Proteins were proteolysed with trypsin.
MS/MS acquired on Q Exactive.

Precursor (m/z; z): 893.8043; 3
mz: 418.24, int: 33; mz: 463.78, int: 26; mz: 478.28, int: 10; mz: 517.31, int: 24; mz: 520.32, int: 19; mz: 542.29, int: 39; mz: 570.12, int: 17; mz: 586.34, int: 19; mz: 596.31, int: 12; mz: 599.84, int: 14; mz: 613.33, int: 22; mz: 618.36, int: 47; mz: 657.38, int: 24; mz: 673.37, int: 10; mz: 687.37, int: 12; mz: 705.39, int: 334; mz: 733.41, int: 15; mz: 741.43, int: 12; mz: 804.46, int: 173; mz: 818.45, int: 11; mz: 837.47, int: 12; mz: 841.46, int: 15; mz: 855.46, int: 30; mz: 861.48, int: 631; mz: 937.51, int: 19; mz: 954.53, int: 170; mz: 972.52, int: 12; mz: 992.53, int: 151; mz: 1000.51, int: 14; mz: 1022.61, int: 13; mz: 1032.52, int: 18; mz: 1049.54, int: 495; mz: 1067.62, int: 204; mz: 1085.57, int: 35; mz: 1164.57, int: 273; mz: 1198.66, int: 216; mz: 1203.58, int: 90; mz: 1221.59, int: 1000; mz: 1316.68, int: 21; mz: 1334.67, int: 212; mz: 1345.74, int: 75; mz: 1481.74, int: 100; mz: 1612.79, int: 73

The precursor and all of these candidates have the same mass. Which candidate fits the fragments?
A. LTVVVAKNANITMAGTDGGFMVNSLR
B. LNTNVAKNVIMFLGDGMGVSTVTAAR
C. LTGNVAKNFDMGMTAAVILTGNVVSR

B: LNTNVAKNVIMFLGDGMGVSTVTAAR. Totals of matched b and y ions: 0 for A, 23 for B and 0 for C.

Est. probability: 99%
Annotated peaks: [(418.24, "y4"), (517.31, "y5"), (542.29, "b5"), (596.31, "b6-NH3"), (599.84, "b11^2+"), (613.33, "b6"), (618.36, "y6"), (673.37, "b12^2+"), (687.37, "y7-H2O"), (705.39, "y7"), (741.43, "b7"), (804.46, "y8"), (837.47, "b8-H2O"), (855.46, "b8"), (861.48, "y9"), (937.51, "b9-NH3"), (954.53, "b9"), (992.53, "y10"), (1032.52, "y11-NH3"), (1049.54, "y11"), (1067.62, "b10"), (1164.57, "y12"), (1198.66, "b11"), (1203.58, "y13-H2O"), (1221.59, "y13"), (1316.68, "y14-H2O"), (1334.67, "y14"), (1345.74, "b12"), (1481.74, "y15"), (1612.79, "y16")]